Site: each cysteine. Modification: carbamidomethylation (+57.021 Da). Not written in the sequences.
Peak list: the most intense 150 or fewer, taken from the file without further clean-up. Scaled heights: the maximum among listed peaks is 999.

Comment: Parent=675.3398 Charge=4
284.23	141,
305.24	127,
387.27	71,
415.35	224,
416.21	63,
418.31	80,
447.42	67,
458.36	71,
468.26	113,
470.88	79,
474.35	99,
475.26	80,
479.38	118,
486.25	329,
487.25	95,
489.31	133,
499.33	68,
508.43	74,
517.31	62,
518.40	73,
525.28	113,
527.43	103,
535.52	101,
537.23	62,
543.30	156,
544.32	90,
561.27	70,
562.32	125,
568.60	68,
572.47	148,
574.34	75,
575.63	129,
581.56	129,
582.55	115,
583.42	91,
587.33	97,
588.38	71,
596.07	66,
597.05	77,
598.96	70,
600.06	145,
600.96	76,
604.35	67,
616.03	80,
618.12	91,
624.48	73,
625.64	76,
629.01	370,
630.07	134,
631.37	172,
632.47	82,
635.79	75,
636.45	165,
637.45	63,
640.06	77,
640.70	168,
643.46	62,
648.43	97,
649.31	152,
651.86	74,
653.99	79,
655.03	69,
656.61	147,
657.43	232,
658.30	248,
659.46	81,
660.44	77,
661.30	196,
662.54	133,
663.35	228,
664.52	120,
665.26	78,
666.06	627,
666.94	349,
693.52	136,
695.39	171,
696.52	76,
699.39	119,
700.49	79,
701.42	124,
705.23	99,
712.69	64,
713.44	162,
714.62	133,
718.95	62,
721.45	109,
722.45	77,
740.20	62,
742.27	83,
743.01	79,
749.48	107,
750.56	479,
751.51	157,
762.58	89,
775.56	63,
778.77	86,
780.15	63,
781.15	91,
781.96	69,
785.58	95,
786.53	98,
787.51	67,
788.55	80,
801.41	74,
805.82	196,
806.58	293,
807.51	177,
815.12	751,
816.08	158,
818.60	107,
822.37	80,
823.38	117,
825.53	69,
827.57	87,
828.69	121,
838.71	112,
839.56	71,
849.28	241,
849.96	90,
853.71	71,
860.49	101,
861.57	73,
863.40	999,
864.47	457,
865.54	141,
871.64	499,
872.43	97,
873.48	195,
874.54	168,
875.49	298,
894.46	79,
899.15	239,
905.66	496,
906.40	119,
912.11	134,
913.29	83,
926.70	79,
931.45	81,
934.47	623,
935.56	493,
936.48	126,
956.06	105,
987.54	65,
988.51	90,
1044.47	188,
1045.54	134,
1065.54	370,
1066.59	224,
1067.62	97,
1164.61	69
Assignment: SKEELNQQLENELQAELENQRR
Estimated probability: 99%
Error: -0.6 ppm
Matched intensity: 14%
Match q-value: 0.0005
Source protein: Uncharacterized protein (A0A8W8IF89)
Stretches of unproven order: S1-E4, L13-R22
Explained peaks: 415.35 [b7++]; 474.35 [b4]; 479.38 [b8++]; 587.33 [b5]; 629.01 [y10++]; 657.43 [b11++]; 693.52 [y11++]; 701.42 [b6]; 750.56 [y12++]; 815.12 [y13++]; 871.64 [y14++]

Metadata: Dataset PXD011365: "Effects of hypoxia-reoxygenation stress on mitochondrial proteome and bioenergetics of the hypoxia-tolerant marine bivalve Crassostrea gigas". The material is from Magallana gigas. Sample conditions: material: gill mitochondria; extract: phosphoprotein-enriched mitochondrial proteins. For digestion, trypsin was used. Expect fragment mass errors of up to 0.5 m/z.